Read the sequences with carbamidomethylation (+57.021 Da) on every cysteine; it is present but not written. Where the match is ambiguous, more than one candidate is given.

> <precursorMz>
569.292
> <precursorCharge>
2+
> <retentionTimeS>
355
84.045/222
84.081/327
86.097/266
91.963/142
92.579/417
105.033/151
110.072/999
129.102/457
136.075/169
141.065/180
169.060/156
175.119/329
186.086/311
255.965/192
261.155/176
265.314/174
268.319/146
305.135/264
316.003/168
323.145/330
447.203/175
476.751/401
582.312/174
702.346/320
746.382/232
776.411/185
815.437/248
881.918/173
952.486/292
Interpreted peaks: 175.119: y(1); 702.346: y(6); 815.437: y(7); 952.486: y(8); 476.751: y(8)++; 186.086: b(2); 323.145: b(3); 169.060: b(2)-NH3; 305.135: b(3)-H2O; 84.045: imm Q-NH3; 86.097: imm L/I; 110.072: imm H
Leading candidate: NAHIQQVGDR (likely, 75%); other (long shot, 25%)
Neutral mass: 1136.569 Da

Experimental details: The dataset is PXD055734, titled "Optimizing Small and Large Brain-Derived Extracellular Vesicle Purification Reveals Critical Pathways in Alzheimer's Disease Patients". Sample origin: Homo sapiens. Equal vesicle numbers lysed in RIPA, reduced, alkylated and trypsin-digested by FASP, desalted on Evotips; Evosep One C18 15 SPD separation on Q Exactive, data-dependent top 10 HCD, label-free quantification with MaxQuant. Sample conditions: material: brain-derived extracellular vesicles (prefrontal cortex, post-mortem); clinical group: Alzheimer's disease; extract: enriched-small extracellular vesicles; brain dissociation enzyme: collagenase. The proteins were cleaved with trypsin. Run on Q Exactive, fragmented with HCD.